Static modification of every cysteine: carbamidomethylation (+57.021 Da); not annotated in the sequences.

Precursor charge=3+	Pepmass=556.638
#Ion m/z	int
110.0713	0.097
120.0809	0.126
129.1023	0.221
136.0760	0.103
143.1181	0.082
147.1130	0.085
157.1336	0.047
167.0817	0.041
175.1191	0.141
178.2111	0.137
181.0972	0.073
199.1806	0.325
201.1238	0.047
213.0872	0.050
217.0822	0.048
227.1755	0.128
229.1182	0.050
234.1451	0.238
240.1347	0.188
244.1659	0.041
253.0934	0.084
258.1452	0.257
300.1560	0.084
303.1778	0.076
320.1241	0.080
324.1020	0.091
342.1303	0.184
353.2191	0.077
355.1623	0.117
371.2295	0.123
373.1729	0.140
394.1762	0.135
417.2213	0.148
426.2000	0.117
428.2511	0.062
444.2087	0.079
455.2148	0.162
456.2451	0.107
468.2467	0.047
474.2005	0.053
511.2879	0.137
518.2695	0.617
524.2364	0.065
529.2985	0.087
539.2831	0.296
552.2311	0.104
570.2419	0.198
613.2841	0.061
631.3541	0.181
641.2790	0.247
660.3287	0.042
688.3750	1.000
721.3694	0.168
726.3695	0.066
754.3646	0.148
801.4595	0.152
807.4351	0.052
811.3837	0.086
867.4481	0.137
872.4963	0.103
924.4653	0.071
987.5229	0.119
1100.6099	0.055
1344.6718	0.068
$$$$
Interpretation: ILPN(deam)EIDAIGITNQR - high, 99%
Modifications: deamidation on N4
Intensity explained: 49%
Neutral mass: 1666.892 Da
Fragment ions:
y_1	175.1191
y_2	303.1778
y_3	417.2213
y_4	518.2695
y_5	631.3541
y_6	688.3750
y_7	801.4595
y_8	872.4963
y_9	987.5229
y_10	1100.6099
y_12	1344.6718
y_13^2	721.3694
b_2	227.1755
b_8	867.4481
a_2	199.1806
int. IDA	300.1560
int. PN(deam)E	342.1303
int. LPN(deam)E	455.2148
int. PN(deam)EID	570.2419
int. PN(deam)EIDA	641.2790

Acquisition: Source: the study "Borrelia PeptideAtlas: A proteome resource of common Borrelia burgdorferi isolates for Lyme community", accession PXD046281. The origin of the sample is Borreliella burgdorferi. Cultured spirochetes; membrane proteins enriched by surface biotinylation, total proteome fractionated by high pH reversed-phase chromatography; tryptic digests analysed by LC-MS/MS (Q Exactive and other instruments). The sample: run type: fraction series; strain: B31-5A4; extract: total proteome, high pH reversed-phase fractionation; fraction: fraction 13.